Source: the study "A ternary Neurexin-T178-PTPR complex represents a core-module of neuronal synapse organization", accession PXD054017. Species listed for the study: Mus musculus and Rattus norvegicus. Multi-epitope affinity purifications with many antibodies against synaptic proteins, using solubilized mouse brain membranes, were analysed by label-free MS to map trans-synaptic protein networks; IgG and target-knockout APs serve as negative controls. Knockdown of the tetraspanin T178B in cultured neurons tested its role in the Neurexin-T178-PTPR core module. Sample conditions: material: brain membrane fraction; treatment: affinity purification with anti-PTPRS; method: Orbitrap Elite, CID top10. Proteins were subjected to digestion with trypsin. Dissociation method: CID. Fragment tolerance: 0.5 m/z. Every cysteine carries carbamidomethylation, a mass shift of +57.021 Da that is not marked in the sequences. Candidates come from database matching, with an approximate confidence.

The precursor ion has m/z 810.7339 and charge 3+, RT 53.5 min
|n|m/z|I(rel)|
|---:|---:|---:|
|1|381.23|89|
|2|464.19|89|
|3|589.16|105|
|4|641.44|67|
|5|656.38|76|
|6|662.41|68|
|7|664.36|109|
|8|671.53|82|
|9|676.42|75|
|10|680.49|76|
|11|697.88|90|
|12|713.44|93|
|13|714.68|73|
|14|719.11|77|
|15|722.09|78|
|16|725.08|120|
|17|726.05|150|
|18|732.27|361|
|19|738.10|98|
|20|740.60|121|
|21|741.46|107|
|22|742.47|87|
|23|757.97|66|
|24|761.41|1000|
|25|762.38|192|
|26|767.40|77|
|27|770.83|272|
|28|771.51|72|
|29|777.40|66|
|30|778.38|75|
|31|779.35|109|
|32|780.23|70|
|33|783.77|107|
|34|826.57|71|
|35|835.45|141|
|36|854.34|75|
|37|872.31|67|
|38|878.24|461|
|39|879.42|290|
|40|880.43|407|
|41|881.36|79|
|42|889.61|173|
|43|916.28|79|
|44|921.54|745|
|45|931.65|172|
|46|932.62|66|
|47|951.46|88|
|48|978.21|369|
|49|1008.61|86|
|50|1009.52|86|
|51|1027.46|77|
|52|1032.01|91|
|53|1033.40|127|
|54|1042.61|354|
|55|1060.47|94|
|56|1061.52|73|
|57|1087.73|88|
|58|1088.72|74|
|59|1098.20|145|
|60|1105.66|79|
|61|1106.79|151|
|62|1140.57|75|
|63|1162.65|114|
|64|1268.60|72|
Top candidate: SMQELSTLHIQGSEQPSLTTSR, probability 0.50; or SMQELSTIHIQGSEQPSLTTSR, probability 0.50
Precursor neutral mass: 2429.180 Da
Matched peaks, assuming the first:
y4	464.19
y6	664.36
y7	761.41
y7++	381.23
y8	889.61
y10	1105.66
y11	1162.65
y14++	770.83
y16++	878.24
y17++	921.54
y18++	978.21
y19++	1042.61
y20++	1106.79
y20+++	738.10
b5	589.16
b6	676.42
b7	777.40
b9	1027.46
b10	1140.57
b11	1268.60
b15++	835.45
b13-H2O++	697.88
b15-H2O++	826.57
y7 13C	762.38